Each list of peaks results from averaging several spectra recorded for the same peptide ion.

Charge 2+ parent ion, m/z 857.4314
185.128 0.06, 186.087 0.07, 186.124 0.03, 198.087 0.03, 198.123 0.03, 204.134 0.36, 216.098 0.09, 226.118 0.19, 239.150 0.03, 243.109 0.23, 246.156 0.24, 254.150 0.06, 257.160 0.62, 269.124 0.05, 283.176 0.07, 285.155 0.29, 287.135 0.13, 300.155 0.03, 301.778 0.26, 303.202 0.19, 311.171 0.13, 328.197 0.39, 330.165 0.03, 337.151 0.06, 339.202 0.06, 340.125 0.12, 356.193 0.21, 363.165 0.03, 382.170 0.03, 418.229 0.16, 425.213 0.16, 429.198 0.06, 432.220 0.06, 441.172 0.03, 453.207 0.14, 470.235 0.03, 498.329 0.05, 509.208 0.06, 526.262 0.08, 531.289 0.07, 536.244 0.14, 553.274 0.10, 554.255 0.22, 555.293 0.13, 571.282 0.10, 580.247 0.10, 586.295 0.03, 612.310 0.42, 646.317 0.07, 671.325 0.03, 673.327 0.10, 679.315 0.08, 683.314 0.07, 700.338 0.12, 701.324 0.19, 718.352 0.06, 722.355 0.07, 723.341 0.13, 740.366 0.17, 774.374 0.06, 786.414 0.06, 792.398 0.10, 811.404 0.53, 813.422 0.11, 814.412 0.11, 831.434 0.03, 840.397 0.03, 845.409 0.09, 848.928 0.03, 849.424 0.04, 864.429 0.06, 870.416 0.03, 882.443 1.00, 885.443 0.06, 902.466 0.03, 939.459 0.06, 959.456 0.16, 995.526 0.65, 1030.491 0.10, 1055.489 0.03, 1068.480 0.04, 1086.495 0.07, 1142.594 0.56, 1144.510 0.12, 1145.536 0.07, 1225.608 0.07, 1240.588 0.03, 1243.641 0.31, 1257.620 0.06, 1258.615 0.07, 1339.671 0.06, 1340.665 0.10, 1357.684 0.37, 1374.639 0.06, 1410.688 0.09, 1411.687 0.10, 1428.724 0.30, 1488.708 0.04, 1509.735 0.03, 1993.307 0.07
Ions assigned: 204.134 [y2 +GK], 303.202 [y3 +V], 418.229 [y4 +D], 555.293 [y5 +H], 612.310 [y6 +G], 740.366 [y7 +Q], 811.404 [y8 +A], 882.443 [y9 +A], 995.526 [y10 +I], 1142.594 [y11 +F], 1243.641 [y12 +T], 285.155 [b4], 356.193 [b5 +A], 186.124 [y2-H2O], 722.355 [y7-H2O], 723.341 [y7-NH3], 864.429 [y9-H2O], 1340.665 [y13-H2O], 671.325 [y13-NH3^2], 453.207 [b6-H2O], 554.255 [b7-H2O], 701.324 [b8-H2O], 814.412 [b9-H2O], 885.443 [b10-H2O], 257.160 [a4], 328.197 [a5], 185.128 [internal IA], 186.087 [internal QG], 300.155 [internal IAN(+0.98)]
Best hit: GGGIAN(+0.98)TFIAAQGHDVGK
Est. probability: 99%
Other candidates: none in contention
PTMs: deamidation on N6 | Intensity explained: 55% | Protein: Phosphoglycerate kinase (pgk, P0A799) | Protein's organism: Escherichia coli | Residues whose order the peaks leave open: G1-I4, G17-K18

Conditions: The sample derives from Escherichia coli. MS2 fragmentation method: HCD.